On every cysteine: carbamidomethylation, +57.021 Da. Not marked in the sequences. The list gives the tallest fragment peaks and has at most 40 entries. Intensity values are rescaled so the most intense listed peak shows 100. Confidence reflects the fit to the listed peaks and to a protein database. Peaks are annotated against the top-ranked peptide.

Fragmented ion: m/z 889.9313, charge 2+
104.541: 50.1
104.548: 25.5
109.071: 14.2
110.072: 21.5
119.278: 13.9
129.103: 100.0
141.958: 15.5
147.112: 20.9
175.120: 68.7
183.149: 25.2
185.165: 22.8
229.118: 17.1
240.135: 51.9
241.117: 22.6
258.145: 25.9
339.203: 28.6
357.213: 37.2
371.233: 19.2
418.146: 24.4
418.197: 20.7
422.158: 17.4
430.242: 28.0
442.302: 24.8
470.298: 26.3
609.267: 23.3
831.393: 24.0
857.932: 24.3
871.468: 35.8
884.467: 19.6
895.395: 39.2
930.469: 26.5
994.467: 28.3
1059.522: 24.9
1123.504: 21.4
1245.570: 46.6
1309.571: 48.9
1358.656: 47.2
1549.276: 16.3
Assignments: 175.120 is y1; 609.267 is y5; 895.395 is y8; 994.467 is y9; 1123.504 is y10; 1309.571 is y12; 258.145 is b2; 357.213 is b3; 470.298 is b4; 884.467 is b8; 430.242 is y4-64; 831.393 is y8-64; 930.469 is y9-64; 1245.570 is y12-64; 1358.656 is y13-64; 240.135 is b2-18; 241.117 is b2-17; 339.203 is b3-18; 442.302 is a4; 857.932 is parent-64^2
Call: KEVLGEEVSQADM[+15.9949]ATR
Posterior probability: 0.99
Modified residues: oxidation on M13 | Monoisotopic mass: 1777.8516 Da | Explained intensity: 58% | Backbone bonds with an ion: 8 of 15 | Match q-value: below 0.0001 | Protein match: Ribonucleoside-diphosphate reductase (L490_4198, A0ABR4RHX3) | Protein positions: 238-253 | Residues whose order the peaks leave open: K1-E2, G5-E6, S9-A11, D12-T15

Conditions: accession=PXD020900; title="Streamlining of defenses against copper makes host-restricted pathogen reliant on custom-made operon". Species sampled: Bordetella bronchiseptica. Conditions of this sample: material: cells; medium: Stainer-Scholte medium. The digestion used trypsin. The measurements were made on Q Exactive.